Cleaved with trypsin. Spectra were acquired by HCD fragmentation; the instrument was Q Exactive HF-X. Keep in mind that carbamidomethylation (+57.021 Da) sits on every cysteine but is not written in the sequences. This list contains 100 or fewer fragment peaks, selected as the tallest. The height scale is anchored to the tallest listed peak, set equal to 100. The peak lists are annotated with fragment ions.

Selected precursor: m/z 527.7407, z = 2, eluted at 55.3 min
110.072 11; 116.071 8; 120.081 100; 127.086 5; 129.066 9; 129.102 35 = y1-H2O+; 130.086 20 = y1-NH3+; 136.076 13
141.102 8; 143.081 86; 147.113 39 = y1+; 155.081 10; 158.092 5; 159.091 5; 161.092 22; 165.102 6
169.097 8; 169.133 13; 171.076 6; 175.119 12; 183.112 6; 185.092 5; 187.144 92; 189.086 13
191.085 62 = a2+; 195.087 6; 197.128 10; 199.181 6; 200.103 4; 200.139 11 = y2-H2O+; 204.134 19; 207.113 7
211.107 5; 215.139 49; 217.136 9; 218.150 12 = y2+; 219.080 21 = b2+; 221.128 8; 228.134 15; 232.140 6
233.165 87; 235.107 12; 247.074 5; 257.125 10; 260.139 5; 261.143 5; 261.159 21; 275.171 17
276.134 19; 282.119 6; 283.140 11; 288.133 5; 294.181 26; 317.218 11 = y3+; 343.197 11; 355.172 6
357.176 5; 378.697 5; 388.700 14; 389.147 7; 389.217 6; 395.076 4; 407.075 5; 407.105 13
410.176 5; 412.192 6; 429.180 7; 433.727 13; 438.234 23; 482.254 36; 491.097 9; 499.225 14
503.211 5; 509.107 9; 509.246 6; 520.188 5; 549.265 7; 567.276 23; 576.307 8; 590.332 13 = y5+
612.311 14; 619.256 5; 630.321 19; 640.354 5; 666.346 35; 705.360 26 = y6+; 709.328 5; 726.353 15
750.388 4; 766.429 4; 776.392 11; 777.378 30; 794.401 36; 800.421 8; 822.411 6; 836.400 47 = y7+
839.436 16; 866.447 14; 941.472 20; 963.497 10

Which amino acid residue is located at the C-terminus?
That is lysine (K).

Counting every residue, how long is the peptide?
Residue count: 9.

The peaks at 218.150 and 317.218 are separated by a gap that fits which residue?
The step is 99.068; valine (V) has residue mass 99.068 and matches it.

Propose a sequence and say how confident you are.
SMMDCIVAK
Probability: 99%
Probably co-isolated: IFQVEYAGK, 2+, precursor 527.78. Ions: y2+ 204.134, b2+ 261.159, y3+ 275.171, b3+ 389.217, y4+ 438.234, y5+ 567.276, y6+ 666.346, y7+ 794.401, y8+ 941.472